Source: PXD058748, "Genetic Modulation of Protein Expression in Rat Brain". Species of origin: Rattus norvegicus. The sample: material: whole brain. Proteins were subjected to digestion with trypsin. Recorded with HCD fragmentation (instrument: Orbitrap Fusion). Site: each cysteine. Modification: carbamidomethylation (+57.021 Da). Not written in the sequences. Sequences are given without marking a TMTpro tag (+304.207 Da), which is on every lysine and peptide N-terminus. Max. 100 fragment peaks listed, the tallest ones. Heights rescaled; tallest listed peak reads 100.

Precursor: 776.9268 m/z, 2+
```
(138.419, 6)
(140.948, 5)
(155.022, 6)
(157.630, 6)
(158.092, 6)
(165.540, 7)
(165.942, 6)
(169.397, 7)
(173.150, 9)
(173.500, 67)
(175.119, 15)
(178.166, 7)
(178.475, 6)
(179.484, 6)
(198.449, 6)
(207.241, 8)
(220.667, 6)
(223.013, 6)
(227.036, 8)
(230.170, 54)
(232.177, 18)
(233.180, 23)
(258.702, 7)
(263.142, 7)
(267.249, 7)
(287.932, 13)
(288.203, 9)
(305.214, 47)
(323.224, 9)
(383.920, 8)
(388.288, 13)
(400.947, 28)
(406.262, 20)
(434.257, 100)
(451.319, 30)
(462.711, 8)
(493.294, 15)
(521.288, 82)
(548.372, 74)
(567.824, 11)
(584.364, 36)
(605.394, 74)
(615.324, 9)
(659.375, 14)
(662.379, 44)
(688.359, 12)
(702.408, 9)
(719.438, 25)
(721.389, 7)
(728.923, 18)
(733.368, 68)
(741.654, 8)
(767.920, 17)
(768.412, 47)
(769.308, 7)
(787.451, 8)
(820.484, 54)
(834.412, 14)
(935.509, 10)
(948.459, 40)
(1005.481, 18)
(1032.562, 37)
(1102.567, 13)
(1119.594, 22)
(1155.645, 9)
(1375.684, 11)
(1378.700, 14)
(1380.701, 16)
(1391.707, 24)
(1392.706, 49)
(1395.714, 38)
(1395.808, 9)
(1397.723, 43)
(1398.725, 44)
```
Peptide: ESPDTNGPK [0.99]
Molecular formula: C54[13C]14H111N13[15N]4O23 | Theoretical neutral mass: 1551.8390 Da | Mass error: +0.0 ppm | Matched intensity: 50% | Cleavages seen: 8 of 8 | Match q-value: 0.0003 | Protein match: A-kinase anchor protein 12 (Akap12, Q5QD51) | Position in protein: 1636-1644 | Observed mass: 1551.839 Da | Stretches of unproven order: none
Assignments:
| m/z | ion |
|---|---|
| 434.257 | b1 |
| 521.288 | b2 |
| 548.372 | y2 |
| 605.394 | y3 |
| 733.368 | b4 |
| 820.484 | y5 |
| 305.214 | intact tag |
| 768.412 | precursor-NH3++ |
| 948.459 | b6 |
| 1032.562 | y7 |
| 451.319 | y1 |
| 719.438 | y4 |
| 1119.594 | y8 |
| 406.262 | a1 |
| 1005.481 | b7 |
| 767.920 | precursor-H2O++ |
| 493.294 | a2 |
| 834.412 | b5 |
| 1102.567 | y8-NH3 |
| 935.509 | y6 |
| 702.408 | y4-NH3 |